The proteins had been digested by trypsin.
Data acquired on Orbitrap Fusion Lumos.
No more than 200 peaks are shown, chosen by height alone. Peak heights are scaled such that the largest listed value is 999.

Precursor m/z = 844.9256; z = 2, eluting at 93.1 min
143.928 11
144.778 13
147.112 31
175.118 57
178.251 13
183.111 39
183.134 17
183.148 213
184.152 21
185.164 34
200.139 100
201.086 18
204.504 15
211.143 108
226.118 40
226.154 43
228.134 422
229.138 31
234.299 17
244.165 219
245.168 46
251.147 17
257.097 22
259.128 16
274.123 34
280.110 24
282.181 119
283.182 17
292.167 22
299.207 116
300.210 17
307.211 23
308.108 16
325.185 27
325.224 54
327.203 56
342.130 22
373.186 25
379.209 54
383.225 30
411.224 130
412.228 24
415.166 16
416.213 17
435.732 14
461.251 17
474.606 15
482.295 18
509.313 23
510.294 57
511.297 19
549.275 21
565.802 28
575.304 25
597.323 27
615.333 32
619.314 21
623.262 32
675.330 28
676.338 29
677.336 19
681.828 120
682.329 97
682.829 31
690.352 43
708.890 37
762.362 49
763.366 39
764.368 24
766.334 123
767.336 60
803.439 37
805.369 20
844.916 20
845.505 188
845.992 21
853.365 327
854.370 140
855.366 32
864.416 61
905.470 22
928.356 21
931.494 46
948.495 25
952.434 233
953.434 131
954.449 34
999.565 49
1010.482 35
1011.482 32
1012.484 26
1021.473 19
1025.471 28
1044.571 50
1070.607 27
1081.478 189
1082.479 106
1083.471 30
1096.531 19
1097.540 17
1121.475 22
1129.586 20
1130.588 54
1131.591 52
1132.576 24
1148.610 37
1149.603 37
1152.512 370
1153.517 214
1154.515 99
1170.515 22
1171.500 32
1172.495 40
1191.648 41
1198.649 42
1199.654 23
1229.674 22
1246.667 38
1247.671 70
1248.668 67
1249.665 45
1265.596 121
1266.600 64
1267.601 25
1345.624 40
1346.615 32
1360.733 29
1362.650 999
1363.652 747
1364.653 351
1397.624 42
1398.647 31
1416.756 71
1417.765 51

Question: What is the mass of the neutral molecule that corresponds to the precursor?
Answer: 1687.837 Da. Working: subtract the proton mass 1.00728 from the m/z, then multiply by 2.

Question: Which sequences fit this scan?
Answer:
1) GGLVPLAEVSGC[+57.0215]C[+57.0215]TLR | firm

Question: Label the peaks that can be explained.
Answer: y(1) 175.118 | internal PL-CO 183.148 | internal PL-CO M+1 184.152 | a(3) 200.139 | internal AE 201.086 | internal PL 211.143 | b(3) 228.134 | b(3) M+1 229.138 | internal PLA 282.181 | internal PLA M+1 283.182 | a(4) 299.207 | a(4) M+1 300.210 | b(4) 327.203 | internal PLAE 411.224 | internal PLAE M+1 412.228 | internal PLAEV 510.294 | internal PLAEV M+1 511.297 | y(4) 549.275 | internal PLAEVS 597.323 | y(12)(2+) 681.828 | y(12)(2+) M+1 682.329 | y(12)(2+) M+2 682.829 | y(6) 766.334 | y(6) M+1 767.336 | y(7) 853.365 | y(7) M+1 854.370 | y(7) M+2 855.366 | y(8) 952.434 | y(8) M+1 953.434 | y(9) 1081.478 | y(9) M+1 1082.479 | y(10) 1152.512 | y(10) M+1 1153.517 | y(10) M+2 1154.515 | y(11) 1265.596 | y(11) M+1 1266.600 | y(11) M+2 1267.601 | y(12)-NH3 1345.624 | y(12) 1362.650 | y(12) M+1 1363.652 | y(12) M+2 1364.653
Looks chimeric with: KPVPPSPEDLSVIC[+57.0215]FTSGTTGDPK, 3+, precursor 843.75. Ions: y(1) 147.112 | b(2) 226.154 | y(2) 244.165 | b(3) 325.224 | y(4) 416.213 | y(7) 675.330 | y(8) 762.362 | y(10) 1010.482 | y(11) 1170.515 | b(12) 1246.667